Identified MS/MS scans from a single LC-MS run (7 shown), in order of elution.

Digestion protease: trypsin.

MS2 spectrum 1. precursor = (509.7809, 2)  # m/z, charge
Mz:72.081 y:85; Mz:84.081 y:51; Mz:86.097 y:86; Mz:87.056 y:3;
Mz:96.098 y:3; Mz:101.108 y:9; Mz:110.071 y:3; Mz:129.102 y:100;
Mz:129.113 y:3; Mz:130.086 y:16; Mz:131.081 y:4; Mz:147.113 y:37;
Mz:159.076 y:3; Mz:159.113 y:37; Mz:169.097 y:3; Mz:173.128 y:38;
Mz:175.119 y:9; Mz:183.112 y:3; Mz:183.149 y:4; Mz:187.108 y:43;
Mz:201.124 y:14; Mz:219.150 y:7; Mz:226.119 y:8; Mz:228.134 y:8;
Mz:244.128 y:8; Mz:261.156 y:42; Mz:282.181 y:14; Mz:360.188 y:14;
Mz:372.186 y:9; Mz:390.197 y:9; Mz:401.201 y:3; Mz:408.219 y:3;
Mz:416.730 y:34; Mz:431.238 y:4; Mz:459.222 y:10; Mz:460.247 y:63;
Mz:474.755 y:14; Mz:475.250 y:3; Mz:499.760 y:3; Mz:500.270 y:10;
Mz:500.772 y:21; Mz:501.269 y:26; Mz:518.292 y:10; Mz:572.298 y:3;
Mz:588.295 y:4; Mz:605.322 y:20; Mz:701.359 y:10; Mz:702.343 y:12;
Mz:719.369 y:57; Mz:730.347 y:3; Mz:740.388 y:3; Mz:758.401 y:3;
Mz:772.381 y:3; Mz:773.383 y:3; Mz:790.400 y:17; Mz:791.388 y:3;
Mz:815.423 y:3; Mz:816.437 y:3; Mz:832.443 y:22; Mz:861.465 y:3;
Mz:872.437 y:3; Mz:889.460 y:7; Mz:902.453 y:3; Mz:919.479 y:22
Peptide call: VSINSKENK
Conf.: very strong, 99%
Peak labels:
Mz:72.081 y:85 label:imm(V); Mz:84.081 y:51 label:imm(K-NH3); Mz:86.097 y:86 label:imm(L/I); Mz:87.056 y:3 label:imm(N);
Mz:96.098 y:3 label:unassigned; Mz:101.108 y:9 label:imm(K); Mz:110.071 y:3 label:unassigned; Mz:129.102 y:100 label:y1-H2O;
Mz:129.113 y:3 label:unassigned; Mz:130.086 y:16 label:y1-NH3; Mz:131.081 y:4 label:unassigned; Mz:147.113 y:37 label:y1;
Mz:159.076 y:3 label:unassigned; Mz:159.113 y:37 label:a2; Mz:169.097 y:3 label:b2-H2O; Mz:173.128 y:38 label:SI-CO internal;
Mz:175.119 y:9 label:unassigned; Mz:183.112 y:3 label:SI-H2O internal; Mz:183.149 y:4 label:unassigned; Mz:187.108 y:43 label:b2;
Mz:201.124 y:14 label:SI internal; Mz:219.150 y:7 label:unassigned; Mz:226.119 y:8 label:unassigned; Mz:228.134 y:8 label:IN internal;
Mz:244.128 y:8 label:y2-NH3; Mz:261.156 y:42 label:y2; Mz:282.181 y:14 label:b3-H2O; Mz:360.188 y:14 label:y6++;
Mz:372.186 y:9 label:y3-H2O; Mz:390.197 y:9 label:y3; Mz:401.201 y:3 label:unassigned; Mz:408.219 y:3 label:y7-NH3++;
Mz:416.730 y:34 label:y7++; Mz:431.238 y:4 label:unassigned; Mz:459.222 y:10 label:NSKE internal; Mz:460.247 y:63 label:y8++;
Mz:474.755 y:14 label:unassigned; Mz:475.250 y:3 label:unassigned; Mz:499.760 y:3 label:unassigned; Mz:500.270 y:10 label:unassigned;
Mz:500.772 y:21 label:precursor-H2O++; Mz:501.269 y:26 label:b5; Mz:518.292 y:10 label:y4; Mz:572.298 y:3 label:unassigned;
Mz:588.295 y:4 label:y5-NH3; Mz:605.322 y:20 label:y5; Mz:701.359 y:10 label:y6-H2O; Mz:702.343 y:12 label:y6-NH3;
Mz:719.369 y:57 label:y6; Mz:730.347 y:3 label:unassigned; Mz:740.388 y:3 label:b7-H2O; Mz:758.401 y:3 label:b7;
Mz:772.381 y:3 label:unassigned; Mz:773.383 y:3 label:unassigned; Mz:790.400 y:17 label:unassigned; Mz:791.388 y:3 label:unassigned;
Mz:815.423 y:3 label:y7-NH3; Mz:816.437 y:3 label:unassigned; Mz:832.443 y:22 label:y7; Mz:861.465 y:3 label:unassigned;
Mz:872.437 y:3 label:b8; Mz:889.460 y:7 label:unassigned; Mz:902.453 y:3 label:y8-NH3; Mz:919.479 y:22 label:y8

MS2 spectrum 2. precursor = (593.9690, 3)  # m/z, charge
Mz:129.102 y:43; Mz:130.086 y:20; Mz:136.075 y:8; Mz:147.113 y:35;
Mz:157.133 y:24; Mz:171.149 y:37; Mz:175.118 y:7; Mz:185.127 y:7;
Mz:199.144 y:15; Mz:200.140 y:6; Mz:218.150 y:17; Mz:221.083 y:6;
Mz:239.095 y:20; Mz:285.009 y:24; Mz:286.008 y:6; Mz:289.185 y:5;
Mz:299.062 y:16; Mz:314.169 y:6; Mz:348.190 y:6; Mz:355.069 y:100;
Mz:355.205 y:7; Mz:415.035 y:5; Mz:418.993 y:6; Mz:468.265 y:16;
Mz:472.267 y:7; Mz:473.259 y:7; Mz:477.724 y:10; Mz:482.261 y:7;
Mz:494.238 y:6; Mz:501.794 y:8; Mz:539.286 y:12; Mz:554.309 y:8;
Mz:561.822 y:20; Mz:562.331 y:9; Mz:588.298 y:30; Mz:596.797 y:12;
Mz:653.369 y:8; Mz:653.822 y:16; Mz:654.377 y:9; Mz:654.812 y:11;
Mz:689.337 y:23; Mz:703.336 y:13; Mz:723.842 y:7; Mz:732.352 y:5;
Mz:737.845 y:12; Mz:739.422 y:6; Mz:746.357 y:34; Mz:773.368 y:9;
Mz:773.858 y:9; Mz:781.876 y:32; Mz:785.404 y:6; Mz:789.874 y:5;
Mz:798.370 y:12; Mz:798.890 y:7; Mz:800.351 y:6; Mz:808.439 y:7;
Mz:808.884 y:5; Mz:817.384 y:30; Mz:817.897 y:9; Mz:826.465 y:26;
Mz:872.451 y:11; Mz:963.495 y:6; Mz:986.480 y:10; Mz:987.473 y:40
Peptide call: ALMRPIGSHNDNANAAK
Conf.: very strong, 99%
Peak labels:
Mz:129.102 y:43 label:y1-H2O; Mz:130.086 y:20 label:y1-NH3; Mz:136.075 y:8 label:unassigned; Mz:147.113 y:35 label:y1;
Mz:157.133 y:24 label:a2; Mz:171.149 y:37 label:unassigned; Mz:175.118 y:7 label:unassigned; Mz:185.127 y:7 label:b2;
Mz:199.144 y:15 label:unassigned; Mz:200.140 y:6 label:y2-H2O; Mz:218.150 y:17 label:y2; Mz:221.083 y:6 label:unassigned;
Mz:239.095 y:20 label:unassigned; Mz:285.009 y:24 label:unassigned; Mz:286.008 y:6 label:unassigned; Mz:289.185 y:5 label:y3;
Mz:299.062 y:16 label:unassigned; Mz:314.169 y:6 label:unassigned; Mz:348.190 y:6 label:unassigned; Mz:355.069 y:100 label:unassigned;
Mz:355.205 y:7 label:unassigned; Mz:415.035 y:5 label:unassigned; Mz:418.993 y:6 label:unassigned; Mz:468.265 y:16 label:unassigned;
Mz:472.267 y:7 label:b4; Mz:473.259 y:7 label:b9-H2O++; Mz:477.724 y:10 label:y9++; Mz:482.261 y:7 label:b9++;
Mz:494.238 y:6 label:unassigned; Mz:501.794 y:8 label:unassigned; Mz:539.286 y:12 label:b10++; Mz:554.309 y:8 label:unassigned;
Mz:561.822 y:20 label:unassigned; Mz:562.331 y:9 label:unassigned; Mz:588.298 y:30 label:y6; Mz:596.797 y:12 label:b11++;
Mz:653.369 y:8 label:unassigned; Mz:653.822 y:16 label:b12++; Mz:654.377 y:9 label:unassigned; Mz:654.812 y:11 label:y13++;
Mz:689.337 y:23 label:b13++; Mz:703.336 y:13 label:y7; Mz:723.842 y:7 label:unassigned; Mz:732.352 y:5 label:unassigned;
Mz:737.845 y:12 label:b14-NH3++; Mz:739.422 y:6 label:b7; Mz:746.357 y:34 label:b14++; Mz:773.368 y:9 label:b15-NH3++;
Mz:773.858 y:9 label:unassigned; Mz:781.876 y:32 label:b15++; Mz:785.404 y:6 label:unassigned; Mz:789.874 y:5 label:y15-NH3++;
Mz:798.370 y:12 label:unassigned; Mz:798.890 y:7 label:unassigned; Mz:800.351 y:6 label:y8-NH3; Mz:808.439 y:7 label:b8-H2O;
Mz:808.884 y:5 label:b16-NH3++; Mz:817.384 y:30 label:y8; Mz:817.897 y:9 label:unassigned; Mz:826.465 y:26 label:b8;
Mz:872.451 y:11 label:unassigned; Mz:963.495 y:6 label:unassigned; Mz:986.480 y:10 label:unassigned; Mz:987.473 y:40 label:unassigned

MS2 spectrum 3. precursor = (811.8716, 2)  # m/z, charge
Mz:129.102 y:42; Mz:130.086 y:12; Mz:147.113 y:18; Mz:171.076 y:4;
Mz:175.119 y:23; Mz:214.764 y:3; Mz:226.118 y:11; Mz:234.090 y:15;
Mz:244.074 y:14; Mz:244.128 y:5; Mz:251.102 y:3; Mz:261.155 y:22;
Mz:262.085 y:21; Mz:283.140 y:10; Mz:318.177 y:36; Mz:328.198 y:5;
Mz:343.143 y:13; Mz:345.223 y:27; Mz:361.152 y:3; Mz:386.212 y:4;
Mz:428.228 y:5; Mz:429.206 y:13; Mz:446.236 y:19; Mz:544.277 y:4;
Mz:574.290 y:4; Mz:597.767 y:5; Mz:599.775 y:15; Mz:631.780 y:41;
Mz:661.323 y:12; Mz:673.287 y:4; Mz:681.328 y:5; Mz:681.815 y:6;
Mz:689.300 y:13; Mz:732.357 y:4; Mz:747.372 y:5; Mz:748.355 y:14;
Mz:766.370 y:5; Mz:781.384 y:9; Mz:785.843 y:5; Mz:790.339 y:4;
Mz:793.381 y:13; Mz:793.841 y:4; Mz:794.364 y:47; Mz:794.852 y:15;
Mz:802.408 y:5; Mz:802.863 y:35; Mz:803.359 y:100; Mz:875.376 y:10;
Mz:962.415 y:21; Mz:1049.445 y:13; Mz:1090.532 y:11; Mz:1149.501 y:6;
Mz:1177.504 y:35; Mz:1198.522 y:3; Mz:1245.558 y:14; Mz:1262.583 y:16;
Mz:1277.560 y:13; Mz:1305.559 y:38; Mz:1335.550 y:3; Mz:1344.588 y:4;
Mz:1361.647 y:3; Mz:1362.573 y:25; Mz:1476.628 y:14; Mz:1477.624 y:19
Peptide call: C(cam)TVGDRWSSQQGNK
Conf.: very strong, 99%
Peak labels:
Mz:129.102 y:42 label:y1-H2O; Mz:130.086 y:12 label:y1-NH3; Mz:147.113 y:18 label:y1; Mz:171.076 y:4 label:unassigned;
Mz:175.119 y:23 label:unassigned; Mz:214.764 y:3 label:unassigned; Mz:226.118 y:11 label:unassigned; Mz:234.090 y:15 label:a2;
Mz:244.074 y:14 label:b2-H2O; Mz:244.128 y:5 label:y2-NH3; Mz:251.102 y:3 label:unassigned; Mz:261.155 y:22 label:y2;
Mz:262.085 y:21 label:b2; Mz:283.140 y:10 label:unassigned; Mz:318.177 y:36 label:y3; Mz:328.198 y:5 label:unassigned;
Mz:343.143 y:13 label:b3-H2O; Mz:345.223 y:27 label:unassigned; Mz:361.152 y:3 label:b3; Mz:386.212 y:4 label:unassigned;
Mz:428.228 y:5 label:unassigned; Mz:429.206 y:13 label:y4-NH3; Mz:446.236 y:19 label:y4; Mz:544.277 y:4 label:unassigned;
Mz:574.290 y:4 label:y5; Mz:597.767 y:5 label:unassigned; Mz:599.775 y:15 label:unassigned; Mz:631.780 y:41 label:unassigned;
Mz:661.323 y:12 label:y6; Mz:673.287 y:4 label:b12-NH3++; Mz:681.328 y:5 label:y12++; Mz:681.815 y:6 label:unassigned;
Mz:689.300 y:13 label:b6; Mz:732.357 y:4 label:unassigned; Mz:747.372 y:5 label:unassigned; Mz:748.355 y:14 label:y7;
Mz:766.370 y:5 label:unassigned; Mz:781.384 y:9 label:unassigned; Mz:785.843 y:5 label:unassigned; Mz:790.339 y:4 label:unassigned;
Mz:793.381 y:13 label:unassigned; Mz:793.841 y:4 label:unassigned; Mz:794.364 y:47 label:unassigned; Mz:794.852 y:15 label:unassigned;
Mz:802.408 y:5 label:unassigned; Mz:802.863 y:35 label:precursor-H2O++; Mz:803.359 y:100 label:precursor-NH3++; Mz:875.376 y:10 label:b7;
Mz:962.415 y:21 label:b8; Mz:1049.445 y:13 label:b9; Mz:1090.532 y:11 label:y9; Mz:1149.501 y:6 label:a10;
Mz:1177.504 y:35 label:b10; Mz:1198.522 y:3 label:unassigned; Mz:1245.558 y:14 label:y11-NH3; Mz:1262.583 y:16 label:y11;
Mz:1277.560 y:13 label:a11; Mz:1305.559 y:38 label:b11; Mz:1335.550 y:3 label:unassigned; Mz:1344.588 y:4 label:b12-H2O;
Mz:1361.647 y:3 label:y12; Mz:1362.573 y:25 label:b12; Mz:1476.628 y:14 label:b13; Mz:1477.624 y:19 label:b13 isotope

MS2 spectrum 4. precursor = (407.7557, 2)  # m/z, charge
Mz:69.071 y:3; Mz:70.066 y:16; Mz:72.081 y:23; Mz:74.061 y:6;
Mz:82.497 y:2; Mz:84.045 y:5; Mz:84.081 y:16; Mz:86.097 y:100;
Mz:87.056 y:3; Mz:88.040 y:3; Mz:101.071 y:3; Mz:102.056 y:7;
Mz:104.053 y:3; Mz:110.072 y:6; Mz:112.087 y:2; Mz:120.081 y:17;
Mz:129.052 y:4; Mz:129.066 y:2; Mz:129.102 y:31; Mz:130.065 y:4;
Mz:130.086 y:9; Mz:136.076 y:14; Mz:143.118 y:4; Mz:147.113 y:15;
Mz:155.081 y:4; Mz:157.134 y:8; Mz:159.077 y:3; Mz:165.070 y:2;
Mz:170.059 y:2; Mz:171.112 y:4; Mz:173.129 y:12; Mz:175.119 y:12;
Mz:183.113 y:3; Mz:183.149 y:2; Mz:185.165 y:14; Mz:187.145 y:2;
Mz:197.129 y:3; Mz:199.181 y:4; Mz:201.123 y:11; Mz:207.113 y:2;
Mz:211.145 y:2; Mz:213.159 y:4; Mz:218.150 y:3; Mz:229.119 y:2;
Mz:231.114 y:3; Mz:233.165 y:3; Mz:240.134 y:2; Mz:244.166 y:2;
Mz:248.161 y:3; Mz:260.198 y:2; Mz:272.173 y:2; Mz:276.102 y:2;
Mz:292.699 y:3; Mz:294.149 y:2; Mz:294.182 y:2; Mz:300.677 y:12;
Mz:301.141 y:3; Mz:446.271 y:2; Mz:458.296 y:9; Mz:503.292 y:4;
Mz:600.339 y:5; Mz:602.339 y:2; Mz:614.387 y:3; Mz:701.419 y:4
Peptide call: ISGVPITK
Conf.: strong, 95%
Peak labels:
Mz:69.071 y:3 label:unassigned; Mz:70.066 y:16 label:imm(P); Mz:72.081 y:23 label:imm(V); Mz:74.061 y:6 label:imm(T);
Mz:82.497 y:2 label:unassigned; Mz:84.045 y:5 label:unassigned; Mz:84.081 y:16 label:imm(K-NH3); Mz:86.097 y:100 label:imm(L/I);
Mz:87.056 y:3 label:unassigned; Mz:88.040 y:3 label:unassigned; Mz:101.071 y:3 label:unassigned; Mz:102.056 y:7 label:unassigned;
Mz:104.053 y:3 label:unassigned; Mz:110.072 y:6 label:unassigned; Mz:112.087 y:2 label:unassigned; Mz:120.081 y:17 label:unassigned;
Mz:129.052 y:4 label:unassigned; Mz:129.066 y:2 label:unassigned; Mz:129.102 y:31 label:y1-H2O; Mz:130.065 y:4 label:unassigned;
Mz:130.086 y:9 label:y1-NH3; Mz:136.076 y:14 label:unassigned; Mz:143.118 y:4 label:unassigned; Mz:147.113 y:15 label:y1;
Mz:155.081 y:4 label:unassigned; Mz:157.134 y:8 label:unassigned; Mz:159.077 y:3 label:unassigned; Mz:165.070 y:2 label:unassigned;
Mz:170.059 y:2 label:unassigned; Mz:171.112 y:4 label:unassigned; Mz:173.129 y:12 label:a2; Mz:175.119 y:12 label:unassigned;
Mz:183.113 y:3 label:b2-H2O; Mz:183.149 y:2 label:PI-CO internal; Mz:185.165 y:14 label:unassigned; Mz:187.145 y:2 label:unassigned;
Mz:197.129 y:3 label:VP internal; Mz:199.181 y:4 label:unassigned; Mz:201.123 y:11 label:b2; Mz:207.113 y:2 label:unassigned;
Mz:211.145 y:2 label:PI internal; Mz:213.159 y:4 label:unassigned; Mz:218.150 y:3 label:unassigned; Mz:229.119 y:2 label:unassigned;
Mz:231.114 y:3 label:unassigned; Mz:233.165 y:3 label:unassigned; Mz:240.134 y:2 label:b3-H2O; Mz:244.166 y:2 label:unassigned;
Mz:248.161 y:3 label:y2; Mz:260.198 y:2 label:unassigned; Mz:272.173 y:2 label:unassigned; Mz:276.102 y:2 label:unassigned;
Mz:292.699 y:3 label:unassigned; Mz:294.149 y:2 label:unassigned; Mz:294.182 y:2 label:unassigned; Mz:300.677 y:12 label:unassigned;
Mz:301.141 y:3 label:unassigned; Mz:446.271 y:2 label:unassigned; Mz:458.296 y:9 label:y4; Mz:503.292 y:4 label:unassigned;
Mz:600.339 y:5 label:unassigned; Mz:602.339 y:2 label:unassigned; Mz:614.387 y:3 label:y6; Mz:701.419 y:4 label:y7

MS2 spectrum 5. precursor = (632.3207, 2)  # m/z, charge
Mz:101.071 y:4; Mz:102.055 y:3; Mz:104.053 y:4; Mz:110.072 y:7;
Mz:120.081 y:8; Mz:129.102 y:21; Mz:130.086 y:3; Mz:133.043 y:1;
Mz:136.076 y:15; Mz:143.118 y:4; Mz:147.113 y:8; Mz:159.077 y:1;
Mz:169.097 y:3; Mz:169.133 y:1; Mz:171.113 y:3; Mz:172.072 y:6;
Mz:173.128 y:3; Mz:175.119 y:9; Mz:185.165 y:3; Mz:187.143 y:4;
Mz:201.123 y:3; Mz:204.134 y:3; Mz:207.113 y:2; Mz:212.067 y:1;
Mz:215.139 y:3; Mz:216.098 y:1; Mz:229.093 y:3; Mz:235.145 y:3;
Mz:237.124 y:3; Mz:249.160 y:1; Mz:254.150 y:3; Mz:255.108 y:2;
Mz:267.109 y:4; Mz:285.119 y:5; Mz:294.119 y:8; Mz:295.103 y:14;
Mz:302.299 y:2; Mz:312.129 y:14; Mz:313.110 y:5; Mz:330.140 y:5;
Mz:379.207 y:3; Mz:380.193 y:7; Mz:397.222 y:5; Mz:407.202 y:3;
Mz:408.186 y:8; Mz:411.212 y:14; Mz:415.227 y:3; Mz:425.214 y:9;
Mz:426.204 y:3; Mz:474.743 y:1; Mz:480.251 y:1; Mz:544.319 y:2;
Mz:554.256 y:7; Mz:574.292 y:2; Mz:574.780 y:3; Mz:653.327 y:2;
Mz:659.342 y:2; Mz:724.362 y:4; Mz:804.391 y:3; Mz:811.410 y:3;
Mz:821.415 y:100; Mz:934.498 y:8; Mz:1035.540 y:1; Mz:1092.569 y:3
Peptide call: GNGTIPAVYSER
Conf.: very strong, 99%
Peak labels:
Mz:101.071 y:4 label:unassigned; Mz:102.055 y:3 label:imm(E); Mz:104.053 y:4 label:unassigned; Mz:110.072 y:7 label:unassigned;
Mz:120.081 y:8 label:unassigned; Mz:129.102 y:21 label:unassigned; Mz:130.086 y:3 label:unassigned; Mz:133.043 y:1 label:unassigned;
Mz:136.076 y:15 label:imm(Y); Mz:143.118 y:4 label:AV-CO internal; Mz:147.113 y:8 label:unassigned; Mz:159.077 y:1 label:GT internal;
Mz:169.097 y:3 label:PA internal; Mz:169.133 y:1 label:unassigned; Mz:171.113 y:3 label:AV internal; Mz:172.072 y:6 label:b2;
Mz:173.128 y:3 label:unassigned; Mz:175.119 y:9 label:y1; Mz:185.165 y:3 label:unassigned; Mz:187.143 y:4 label:TI-CO internal;
Mz:201.123 y:3 label:unassigned; Mz:204.134 y:3 label:unassigned; Mz:207.113 y:2 label:unassigned; Mz:212.067 y:1 label:b3-NH3;
Mz:215.139 y:3 label:TI internal; Mz:216.098 y:1 label:unassigned; Mz:229.093 y:3 label:b3; Mz:235.145 y:3 label:unassigned;
Mz:237.124 y:3 label:unassigned; Mz:249.160 y:1 label:unassigned; Mz:254.150 y:3 label:unassigned; Mz:255.108 y:2 label:unassigned;
Mz:267.109 y:4 label:unassigned; Mz:285.119 y:5 label:unassigned; Mz:294.119 y:8 label:unassigned; Mz:295.103 y:14 label:unassigned;
Mz:302.299 y:2 label:unassigned; Mz:312.129 y:14 label:b4-H2O; Mz:313.110 y:5 label:b4-NH3; Mz:330.140 y:5 label:b4;
Mz:379.207 y:3 label:unassigned; Mz:380.193 y:7 label:unassigned; Mz:397.222 y:5 label:unassigned; Mz:407.202 y:3 label:unassigned;
Mz:408.186 y:8 label:unassigned; Mz:411.212 y:14 label:y7++; Mz:415.227 y:3 label:unassigned; Mz:425.214 y:9 label:b5-H2O;
Mz:426.204 y:3 label:unassigned; Mz:474.743 y:1 label:unassigned; Mz:480.251 y:1 label:unassigned; Mz:544.319 y:2 label:unassigned;
Mz:554.256 y:7 label:y4; Mz:574.292 y:2 label:unassigned; Mz:574.780 y:3 label:unassigned; Mz:653.327 y:2 label:y5;
Mz:659.342 y:2 label:unassigned; Mz:724.362 y:4 label:y6; Mz:804.391 y:3 label:y7-NH3; Mz:811.410 y:3 label:unassigned;
Mz:821.415 y:100 label:y7; Mz:934.498 y:8 label:y8; Mz:1035.540 y:1 label:y9; Mz:1092.569 y:3 label:y10

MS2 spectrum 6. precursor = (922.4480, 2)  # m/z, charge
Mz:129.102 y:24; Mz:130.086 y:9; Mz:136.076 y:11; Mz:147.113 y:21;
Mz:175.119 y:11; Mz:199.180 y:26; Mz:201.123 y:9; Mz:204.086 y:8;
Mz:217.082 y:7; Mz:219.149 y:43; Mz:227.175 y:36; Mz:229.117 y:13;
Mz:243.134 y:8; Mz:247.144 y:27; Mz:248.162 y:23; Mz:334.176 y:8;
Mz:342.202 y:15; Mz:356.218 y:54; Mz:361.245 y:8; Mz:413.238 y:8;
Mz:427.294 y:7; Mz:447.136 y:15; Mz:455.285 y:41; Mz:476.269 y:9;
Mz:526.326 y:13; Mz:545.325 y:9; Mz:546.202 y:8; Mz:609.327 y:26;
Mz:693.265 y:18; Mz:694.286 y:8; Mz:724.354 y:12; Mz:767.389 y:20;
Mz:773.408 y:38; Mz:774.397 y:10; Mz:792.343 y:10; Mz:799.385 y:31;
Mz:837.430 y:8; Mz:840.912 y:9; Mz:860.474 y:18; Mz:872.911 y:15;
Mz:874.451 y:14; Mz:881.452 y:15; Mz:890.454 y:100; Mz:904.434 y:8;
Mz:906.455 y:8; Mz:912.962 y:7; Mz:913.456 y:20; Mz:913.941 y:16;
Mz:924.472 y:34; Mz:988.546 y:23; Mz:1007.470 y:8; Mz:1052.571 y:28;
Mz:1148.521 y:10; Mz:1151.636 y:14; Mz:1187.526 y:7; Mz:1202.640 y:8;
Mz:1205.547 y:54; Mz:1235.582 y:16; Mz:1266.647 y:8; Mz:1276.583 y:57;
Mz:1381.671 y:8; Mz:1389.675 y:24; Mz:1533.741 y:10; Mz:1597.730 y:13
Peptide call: VFSEDDVKSLDTM(ox)LTK
Conf.: strong, 90%
Peak labels:
Mz:129.102 y:24 label:y1-H2O; Mz:130.086 y:9 label:y1-NH3; Mz:136.076 y:11 label:unassigned; Mz:147.113 y:21 label:y1;
Mz:175.119 y:11 label:unassigned; Mz:199.180 y:26 label:unassigned; Mz:201.123 y:9 label:unassigned; Mz:204.086 y:8 label:unassigned;
Mz:217.082 y:7 label:unassigned; Mz:219.149 y:43 label:a2; Mz:227.175 y:36 label:unassigned; Mz:229.117 y:13 label:unassigned;
Mz:243.134 y:8 label:unassigned; Mz:247.144 y:27 label:b2; Mz:248.162 y:23 label:y2; Mz:334.176 y:8 label:b3;
Mz:342.202 y:15 label:unassigned; Mz:356.218 y:54 label:unassigned; Mz:361.245 y:8 label:y3; Mz:413.238 y:8 label:unassigned;
Mz:427.294 y:7 label:unassigned; Mz:447.136 y:15 label:SEDD internal; Mz:455.285 y:41 label:unassigned; Mz:476.269 y:9 label:unassigned;
Mz:526.326 y:13 label:unassigned; Mz:545.325 y:9 label:unassigned; Mz:546.202 y:8 label:unassigned; Mz:609.327 y:26 label:y5;
Mz:693.265 y:18 label:b6; Mz:694.286 y:8 label:unassigned; Mz:724.354 y:12 label:y6; Mz:767.389 y:20 label:y14-CH4SO++;
Mz:773.408 y:38 label:unassigned; Mz:774.397 y:10 label:unassigned; Mz:792.343 y:10 label:b7; Mz:799.385 y:31 label:y14++;
Mz:837.430 y:8 label:y7; Mz:840.912 y:9 label:unassigned; Mz:860.474 y:18 label:y8-CH4SO; Mz:872.911 y:15 label:y15++;
Mz:874.451 y:14 label:unassigned; Mz:881.452 y:15 label:unassigned; Mz:890.454 y:100 label:precursor-CH4SO++; Mz:904.434 y:8 label:unassigned;
Mz:906.455 y:8 label:y8-H2O; Mz:912.962 y:7 label:unassigned; Mz:913.456 y:20 label:precursor-H2O++; Mz:913.941 y:16 label:precursor-NH3++;
Mz:924.472 y:34 label:y8; Mz:988.546 y:23 label:unassigned; Mz:1007.470 y:8 label:b9; Mz:1052.571 y:28 label:y9;
Mz:1148.521 y:10 label:unassigned; Mz:1151.636 y:14 label:y10; Mz:1187.526 y:7 label:unassigned; Mz:1202.640 y:8 label:unassigned;
Mz:1205.547 y:54 label:unassigned; Mz:1235.582 y:16 label:b11; Mz:1266.647 y:8 label:y11; Mz:1276.583 y:57 label:unassigned;
Mz:1381.671 y:8 label:y12; Mz:1389.675 y:24 label:unassigned; Mz:1533.741 y:10 label:unassigned; Mz:1597.730 y:13 label:unassigned

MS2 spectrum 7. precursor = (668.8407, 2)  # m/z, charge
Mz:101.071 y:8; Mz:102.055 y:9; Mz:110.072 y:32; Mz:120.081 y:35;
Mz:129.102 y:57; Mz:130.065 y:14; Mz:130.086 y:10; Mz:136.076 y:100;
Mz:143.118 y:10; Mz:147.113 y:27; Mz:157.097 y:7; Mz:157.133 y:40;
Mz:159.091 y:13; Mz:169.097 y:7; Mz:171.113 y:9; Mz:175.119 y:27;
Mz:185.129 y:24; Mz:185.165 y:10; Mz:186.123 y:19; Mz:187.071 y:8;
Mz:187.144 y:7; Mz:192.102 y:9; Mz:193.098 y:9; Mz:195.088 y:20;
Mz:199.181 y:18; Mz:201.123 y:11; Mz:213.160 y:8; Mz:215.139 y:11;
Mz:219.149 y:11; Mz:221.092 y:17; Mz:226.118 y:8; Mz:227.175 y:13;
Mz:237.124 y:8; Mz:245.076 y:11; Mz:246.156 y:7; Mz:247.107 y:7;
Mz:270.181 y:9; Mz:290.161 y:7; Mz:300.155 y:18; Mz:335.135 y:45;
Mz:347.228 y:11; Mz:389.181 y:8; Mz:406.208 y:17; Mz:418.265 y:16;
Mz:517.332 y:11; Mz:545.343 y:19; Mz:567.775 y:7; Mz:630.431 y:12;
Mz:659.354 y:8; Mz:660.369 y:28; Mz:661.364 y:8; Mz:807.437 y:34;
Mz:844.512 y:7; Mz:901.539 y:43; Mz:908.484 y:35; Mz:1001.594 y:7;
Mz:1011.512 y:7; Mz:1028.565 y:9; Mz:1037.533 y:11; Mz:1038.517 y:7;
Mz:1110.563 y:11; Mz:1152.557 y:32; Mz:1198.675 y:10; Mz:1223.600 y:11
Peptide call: IADETFESVLGR
Conf.: very strong, 99%
Peak labels:
Mz:101.071 y:8 label:unassigned; Mz:102.055 y:9 label:imm(E); Mz:110.072 y:32 label:unassigned; Mz:120.081 y:35 label:imm(F);
Mz:129.102 y:57 label:unassigned; Mz:130.065 y:14 label:unassigned; Mz:130.086 y:10 label:unassigned; Mz:136.076 y:100 label:unassigned;
Mz:143.118 y:10 label:unassigned; Mz:147.113 y:27 label:unassigned; Mz:157.097 y:7 label:unassigned; Mz:157.133 y:40 label:a2;
Mz:159.091 y:13 label:unassigned; Mz:169.097 y:7 label:unassigned; Mz:171.113 y:9 label:unassigned; Mz:175.119 y:27 label:y1;
Mz:185.129 y:24 label:b2; Mz:185.165 y:10 label:unassigned; Mz:186.123 y:19 label:unassigned; Mz:187.071 y:8 label:unassigned;
Mz:187.144 y:7 label:unassigned; Mz:192.102 y:9 label:unassigned; Mz:193.098 y:9 label:unassigned; Mz:195.088 y:20 label:unassigned;
Mz:199.181 y:18 label:unassigned; Mz:201.123 y:11 label:unassigned; Mz:213.160 y:8 label:unassigned; Mz:215.139 y:11 label:unassigned;
Mz:219.149 y:11 label:unassigned; Mz:221.092 y:17 label:unassigned; Mz:226.118 y:8 label:unassigned; Mz:227.175 y:13 label:unassigned;
Mz:237.124 y:8 label:unassigned; Mz:245.076 y:11 label:unassigned; Mz:246.156 y:7 label:unassigned; Mz:247.107 y:7 label:unassigned;
Mz:270.181 y:9 label:VLG internal; Mz:290.161 y:7 label:unassigned; Mz:300.155 y:18 label:b3; Mz:335.135 y:45 label:unassigned;
Mz:347.228 y:11 label:unassigned; Mz:389.181 y:8 label:unassigned; Mz:406.208 y:17 label:unassigned; Mz:418.265 y:16 label:unassigned;
Mz:517.332 y:11 label:unassigned; Mz:545.343 y:19 label:unassigned; Mz:567.775 y:7 label:y10-H2O++; Mz:630.431 y:12 label:unassigned;
Mz:659.354 y:8 label:unassigned; Mz:660.369 y:28 label:y6; Mz:661.364 y:8 label:unassigned; Mz:807.437 y:34 label:y7;
Mz:844.512 y:7 label:unassigned; Mz:901.539 y:43 label:unassigned; Mz:908.484 y:35 label:y8; Mz:1001.594 y:7 label:unassigned;
Mz:1011.512 y:7 label:unassigned; Mz:1028.565 y:9 label:unassigned; Mz:1037.533 y:11 label:y9; Mz:1038.517 y:7 label:unassigned;
Mz:1110.563 y:11 label:unassigned; Mz:1152.557 y:32 label:y10; Mz:1198.675 y:10 label:unassigned; Mz:1223.600 y:11 label:y11